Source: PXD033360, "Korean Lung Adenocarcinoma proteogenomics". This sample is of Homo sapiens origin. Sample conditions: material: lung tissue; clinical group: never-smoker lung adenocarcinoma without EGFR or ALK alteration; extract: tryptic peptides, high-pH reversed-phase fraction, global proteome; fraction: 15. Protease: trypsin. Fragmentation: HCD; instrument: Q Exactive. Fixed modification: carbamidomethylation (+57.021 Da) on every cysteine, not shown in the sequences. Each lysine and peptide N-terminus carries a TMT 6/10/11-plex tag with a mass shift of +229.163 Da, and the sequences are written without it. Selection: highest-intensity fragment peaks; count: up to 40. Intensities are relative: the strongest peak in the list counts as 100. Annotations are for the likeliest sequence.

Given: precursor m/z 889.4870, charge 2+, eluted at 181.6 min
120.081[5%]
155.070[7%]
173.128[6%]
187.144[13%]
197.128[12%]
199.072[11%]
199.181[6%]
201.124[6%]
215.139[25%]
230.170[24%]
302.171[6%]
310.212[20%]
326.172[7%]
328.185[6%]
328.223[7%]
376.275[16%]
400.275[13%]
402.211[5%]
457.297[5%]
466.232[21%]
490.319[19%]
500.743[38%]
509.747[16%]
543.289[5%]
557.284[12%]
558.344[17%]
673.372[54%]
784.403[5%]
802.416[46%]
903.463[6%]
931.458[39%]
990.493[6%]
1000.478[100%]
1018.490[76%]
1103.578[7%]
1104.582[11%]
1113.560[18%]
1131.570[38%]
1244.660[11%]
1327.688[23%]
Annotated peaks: 173.128 -> int SI-CO, 187.144 -> int LT-CO, 197.128 -> int LT-H2O, 201.124 -> int SI, 215.139 -> int LT, 230.170 -> intact tag, 302.171 -> y3-H2O, 310.212 -> int ILT-H2O, 328.223 -> int ILT, 400.275 -> b2, 457.297 -> b3, 558.344 -> b4, 673.372 -> b5, 784.403 -> b6-H2O, 802.416 -> b6, 903.463 -> a7, 931.458 -> b7, 990.493 -> a8, 1000.478 -> b8-H2O, 1018.490 -> b8, 1103.578 -> a9, 1113.560 -> b9-H2O, 1131.570 -> b9, 1244.660 -> b10, 1327.688 -> b11-H2O
Top hit: GLGTDEESILTLLTS
Reliability: 0.99
Elemental formula: C74[13C]4H133N16[15N]O29
Monoisotopic mass: 1776.9560 Da
Matched intensity: 76%
Backbone bonds with an ion: 9 of 14
Taxon: Homo sapiens
Observed mass: 1776.959 Da
Termini: one end was not made by the enzyme
Residues whose order the peaks leave open: G1-L2, T11-S15